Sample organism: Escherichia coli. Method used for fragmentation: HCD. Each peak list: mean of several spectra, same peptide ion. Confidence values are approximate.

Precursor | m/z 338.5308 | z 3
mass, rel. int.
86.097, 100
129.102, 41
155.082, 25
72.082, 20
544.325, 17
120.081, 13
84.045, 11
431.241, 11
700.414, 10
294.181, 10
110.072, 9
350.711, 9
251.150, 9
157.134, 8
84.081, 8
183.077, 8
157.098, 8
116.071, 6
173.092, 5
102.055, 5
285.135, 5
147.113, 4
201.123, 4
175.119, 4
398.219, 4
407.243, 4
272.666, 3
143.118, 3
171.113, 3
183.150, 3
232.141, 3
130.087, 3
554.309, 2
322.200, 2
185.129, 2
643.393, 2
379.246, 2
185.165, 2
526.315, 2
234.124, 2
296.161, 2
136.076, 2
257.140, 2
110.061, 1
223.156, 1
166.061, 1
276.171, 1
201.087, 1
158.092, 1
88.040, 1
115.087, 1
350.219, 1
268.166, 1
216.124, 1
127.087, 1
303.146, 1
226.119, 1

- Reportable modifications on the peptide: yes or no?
  No modification to report.

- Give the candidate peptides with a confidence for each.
  EALGVLHFK
Assignment confidence: firm

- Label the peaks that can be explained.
  86.097 is immonium L/I | 129.102 is y1-H2O | 72.082 is immonium V | 544.325 is y4 | 120.081 is immonium F | 84.045 is immonium E-H2O | 431.241 is y3 | 700.414 is y6 | 294.181 is y2 | 110.072 is immonium H | 350.711 is y6^2+ | 251.150 is internal-LH | 157.134 is internal-AL-CO | 84.081 is immonium K-NH3 | 183.077 is b2-H2O | 157.098 is internal-GV | 173.092 is a2 | 102.055 is a1 | 285.135 is internal-HF | 147.113 is y1 | 398.219 is internal-LHF | 407.243 is internal-GVLH | 272.666 is y4^2+ | 143.118 is internal-LG-CO | 171.113 is internal-LG | 130.087 is y1-NH3 | 322.200 is y5^2+ | 185.129 is internal-AL | 643.393 is y5 | 526.315 is y4-H2O | 296.161 is b3-H2O | 257.140 is internal-HF-CO | 223.156 is internal-LH-CO | 276.171 is y2-H2O | 201.087 is b2 | 350.219 is internal-VLH | 216.124 is y3^2+

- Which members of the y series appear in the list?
  y1, y2, y3, y4, y5 and y6.

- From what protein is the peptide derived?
  CDP-diacylglycerol--serine O-phosphatidyltransferase PssA (pssA, P23830), residues 132 to 140.